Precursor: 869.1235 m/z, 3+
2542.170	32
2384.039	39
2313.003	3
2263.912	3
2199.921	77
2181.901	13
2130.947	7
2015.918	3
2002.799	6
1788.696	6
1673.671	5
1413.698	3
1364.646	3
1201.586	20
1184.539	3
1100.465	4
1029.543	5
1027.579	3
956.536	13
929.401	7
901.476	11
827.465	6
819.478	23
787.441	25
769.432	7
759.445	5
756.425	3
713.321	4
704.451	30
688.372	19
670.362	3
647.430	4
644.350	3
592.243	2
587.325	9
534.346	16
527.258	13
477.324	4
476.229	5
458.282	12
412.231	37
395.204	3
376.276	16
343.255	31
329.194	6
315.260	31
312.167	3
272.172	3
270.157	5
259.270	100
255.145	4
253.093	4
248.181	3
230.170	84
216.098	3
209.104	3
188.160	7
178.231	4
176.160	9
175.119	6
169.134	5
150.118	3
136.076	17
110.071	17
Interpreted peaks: 230.17: whole tag, 315.26: a1, 343.26: b1, 704.45: y5, 787.44: b5, 819.48: y6, 1201.59: b9, 688.37: b4, 136.08: Y immonium, 110.07: H immonium, 376.28: y1, 534.35: y3, 956.54: y7, 458.28: b2, 901.48: b6, 587.33: b3, 769.43: b5-H2O, 759.45: a5, 1029.54: b7, 647.43: y4, 477.32: y2, 670.36: b4-H2O, 1364.65: b10, 1027.58: y8
Best hit: (+229.16)-IDETVNQGDYLTAHN(+0.98)GIGTK(+229.16) (99%)
Modifications: a TMT 6/10/11-plex tag on the N-terminus, deamidation on N15 and a TMT 6/10/11-plex tag on K20
Chemical formula: C107[13C]8H183N27[15N]2O39
Monoisotopic mass: 2604.3437 Da
Mass error: +1.9 ppm
Matched intensity: 47%
Backbone bonds with an ion: 17 of 19
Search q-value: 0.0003
Neutral mass: 2604.349 Da

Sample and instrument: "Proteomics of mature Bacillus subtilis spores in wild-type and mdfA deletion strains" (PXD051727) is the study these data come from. This one is from Bacillus subtilis PY79. Sample details: strain: PY79; material: mature spores; extract: high pH reversed-phase peptide fraction; fraction: 2. Proteins were cut into peptides with trypsin. MS instrument: Orbitrap Fusion.